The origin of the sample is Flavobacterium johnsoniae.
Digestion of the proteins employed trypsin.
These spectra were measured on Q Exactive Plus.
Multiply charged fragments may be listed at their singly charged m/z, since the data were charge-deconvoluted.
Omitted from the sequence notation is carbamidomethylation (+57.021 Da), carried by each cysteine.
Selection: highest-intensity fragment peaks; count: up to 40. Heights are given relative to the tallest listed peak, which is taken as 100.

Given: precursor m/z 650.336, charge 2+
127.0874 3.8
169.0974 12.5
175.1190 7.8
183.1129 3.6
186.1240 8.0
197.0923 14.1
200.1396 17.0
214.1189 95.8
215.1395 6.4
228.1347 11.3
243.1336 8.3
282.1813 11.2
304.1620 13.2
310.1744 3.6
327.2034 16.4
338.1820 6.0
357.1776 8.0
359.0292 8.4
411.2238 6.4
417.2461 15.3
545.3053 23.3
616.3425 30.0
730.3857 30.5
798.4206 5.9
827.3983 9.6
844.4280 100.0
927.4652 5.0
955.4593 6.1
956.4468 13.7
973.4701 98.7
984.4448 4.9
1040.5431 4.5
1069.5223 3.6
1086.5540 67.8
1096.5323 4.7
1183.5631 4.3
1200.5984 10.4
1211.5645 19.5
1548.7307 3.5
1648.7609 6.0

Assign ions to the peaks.
y1 = 175.1190, a2 = 186.1240, b2-NH3 = 197.0923, int(NL-CO) = 200.1396, b2 = 214.1189, int(LE-CO) = 215.1395, int(NL) = 228.1347, int(LE) = 243.1336, y2 = 304.1620, b3-NH3 = 310.1744, b3 = 327.2034, int(NLE) = 357.1776, y3 = 417.2461, y4 = 545.3053, y5 = 616.3425, y6 = 730.3857, y7-NH3 = 827.3983, y7 = 844.4280, y8-H2O = 955.4593, y8-NH3 = 956.4468, y8 = 973.4701, y9-NH3 = 1069.5223, y9 = 1086.5540, y10-NH3 = 1183.5631, y10 = 1200.5984

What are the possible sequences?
{"VNLENNAQIT(fo)R": 0.90}

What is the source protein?
RemA (remA, A5FLS4), residues 1421 to 1431.

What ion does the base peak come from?
The peak at m/z 844.4280 comes from y7, that is, the last 7 residues (NNAQITR), charge 1+.

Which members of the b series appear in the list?
b2 and b3.

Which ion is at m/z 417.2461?
The m/z 417.2461 peak is y3, meaning the last 3 residues (ITR), charge 1+.